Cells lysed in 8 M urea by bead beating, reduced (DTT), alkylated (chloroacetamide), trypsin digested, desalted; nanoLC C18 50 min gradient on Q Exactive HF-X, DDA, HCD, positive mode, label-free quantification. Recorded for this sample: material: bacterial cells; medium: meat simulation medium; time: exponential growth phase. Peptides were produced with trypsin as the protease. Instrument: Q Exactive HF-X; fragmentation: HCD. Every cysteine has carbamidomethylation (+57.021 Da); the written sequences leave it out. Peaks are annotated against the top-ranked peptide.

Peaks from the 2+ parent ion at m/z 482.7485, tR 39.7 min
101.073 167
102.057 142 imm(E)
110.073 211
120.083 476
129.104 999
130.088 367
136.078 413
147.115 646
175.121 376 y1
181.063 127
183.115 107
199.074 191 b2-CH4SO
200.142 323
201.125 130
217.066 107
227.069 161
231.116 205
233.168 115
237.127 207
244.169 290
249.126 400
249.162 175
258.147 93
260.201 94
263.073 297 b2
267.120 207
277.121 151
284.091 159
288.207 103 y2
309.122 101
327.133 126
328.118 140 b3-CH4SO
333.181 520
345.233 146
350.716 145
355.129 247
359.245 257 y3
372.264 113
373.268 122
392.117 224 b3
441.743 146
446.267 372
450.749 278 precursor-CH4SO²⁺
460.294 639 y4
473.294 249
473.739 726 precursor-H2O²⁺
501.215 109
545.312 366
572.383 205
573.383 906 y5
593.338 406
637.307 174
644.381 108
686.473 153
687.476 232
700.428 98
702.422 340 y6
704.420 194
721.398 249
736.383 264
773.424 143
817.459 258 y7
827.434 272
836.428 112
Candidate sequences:
* M[Oxidation]DELTALR, firm, 99%
Molecular formula: C39H69N11O15S
Mass error: +13.4 ppm
Measured neutral mass: 963.482 Da
Stretches of unproven order: none